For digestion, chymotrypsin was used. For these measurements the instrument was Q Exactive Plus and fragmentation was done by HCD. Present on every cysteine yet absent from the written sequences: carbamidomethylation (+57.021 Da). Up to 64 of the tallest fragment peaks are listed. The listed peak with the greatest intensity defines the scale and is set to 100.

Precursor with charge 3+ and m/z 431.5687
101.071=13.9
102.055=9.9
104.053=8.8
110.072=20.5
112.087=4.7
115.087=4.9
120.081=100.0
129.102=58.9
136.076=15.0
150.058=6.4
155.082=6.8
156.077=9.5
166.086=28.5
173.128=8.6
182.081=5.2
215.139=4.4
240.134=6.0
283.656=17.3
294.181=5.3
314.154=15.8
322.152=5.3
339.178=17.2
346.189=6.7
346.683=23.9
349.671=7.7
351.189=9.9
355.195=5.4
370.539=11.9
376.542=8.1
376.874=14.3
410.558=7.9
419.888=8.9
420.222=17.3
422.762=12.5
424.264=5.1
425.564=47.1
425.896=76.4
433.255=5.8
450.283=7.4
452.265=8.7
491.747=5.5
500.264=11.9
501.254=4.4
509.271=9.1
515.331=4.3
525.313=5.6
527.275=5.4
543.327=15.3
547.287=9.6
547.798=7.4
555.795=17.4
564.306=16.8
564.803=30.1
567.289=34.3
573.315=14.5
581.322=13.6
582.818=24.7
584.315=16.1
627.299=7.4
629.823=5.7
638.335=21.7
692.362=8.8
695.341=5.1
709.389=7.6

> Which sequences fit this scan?
QARLDQMRKF (confident, 99%)

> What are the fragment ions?
mz,ion
101.071,a1
104.053,imm M
112.087,imm R-NH3
120.081,imm F
166.086,y1
283.656,b5-H2O++
294.181,y2
339.178,b3-NH3
346.683,y5-NH3++
355.195,y5++
425.564,precursor-H2O+++
425.896,precursor-NH3+++
433.255,y3-NH3
450.283,y3
452.265,b4-NH3
491.747,b8-NH3++
500.264,b8++
555.795,b9-NH3++
564.306,b9++
567.289,b5-NH3
581.322,y4
582.818,y9++
584.315,b5
692.362,y5-NH3
695.341,b6-NH3
709.389,y5

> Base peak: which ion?
Identity of m/z 120.081: imm F - the immonium ion of phenylalanine.

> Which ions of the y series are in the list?
y1, y2, y3, y4, y5 and y9.

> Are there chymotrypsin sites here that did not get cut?
1; cleavage was missed after L4.